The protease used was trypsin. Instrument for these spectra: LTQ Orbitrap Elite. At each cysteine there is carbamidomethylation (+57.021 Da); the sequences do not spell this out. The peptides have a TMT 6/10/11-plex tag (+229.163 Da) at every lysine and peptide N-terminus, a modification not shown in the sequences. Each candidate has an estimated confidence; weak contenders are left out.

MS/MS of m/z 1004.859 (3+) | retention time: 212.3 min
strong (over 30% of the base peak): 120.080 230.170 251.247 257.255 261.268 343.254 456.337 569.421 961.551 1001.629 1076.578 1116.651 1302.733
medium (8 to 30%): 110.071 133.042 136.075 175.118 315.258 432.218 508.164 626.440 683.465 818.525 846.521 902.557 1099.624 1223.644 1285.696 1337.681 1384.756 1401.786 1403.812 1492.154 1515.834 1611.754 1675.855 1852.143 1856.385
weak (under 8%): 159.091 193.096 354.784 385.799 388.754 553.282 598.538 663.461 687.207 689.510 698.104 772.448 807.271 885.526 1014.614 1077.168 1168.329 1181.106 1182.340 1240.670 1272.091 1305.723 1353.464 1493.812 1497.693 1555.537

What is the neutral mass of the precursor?
The expression (m/z − 1.00728) × 3 evaluates to 3011.555 Da.

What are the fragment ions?
* 175.118 = y1 +R
* 432.218 = y3 +QE
* 902.557 = y5 +LK
* 1001.629 = y6 +V
* 1116.651 = y7 +D
* 1302.733 = y8 +W
* 1401.786 = y9 +V
* 1515.834 = y10 +N
* 1675.855 = y11 +C
* 343.254 = b1 +L
* 456.337 = b2 +L
* 569.421 = b3 +L
* 626.440 = b4 +G
* 683.465 = b5 +G
* 846.521 = b6 +Y
* 961.551 = b7 +D
* 1076.578 = b8 +D
* 1223.644 = b9 +F
* 1337.681 = b10 +N
* 1611.754 = b12 +CN
* 772.448 = y4-NH3
* 885.526 = y5-NH3
* 1099.624 = y7-NH3
* 1285.696 = y8-NH3
* 1384.756 = y9-NH3
* 315.258 = a1
* 818.525 = a6
* 120.080 = F immonium
* 133.042 = C(cam) immonium
* 136.075 = Y immonium
* 159.091 = W immonium
* 230.170 = whole tag

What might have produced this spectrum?
LLLGGYDDFNCNVWDVLKQER - firm, 99%

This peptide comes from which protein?
Guanine nucleotide-binding protein G(I)/G(S)/G(T) subunit beta-1 (MGAL_10B085388, A0A8B6ERM7), residues 248 to 268.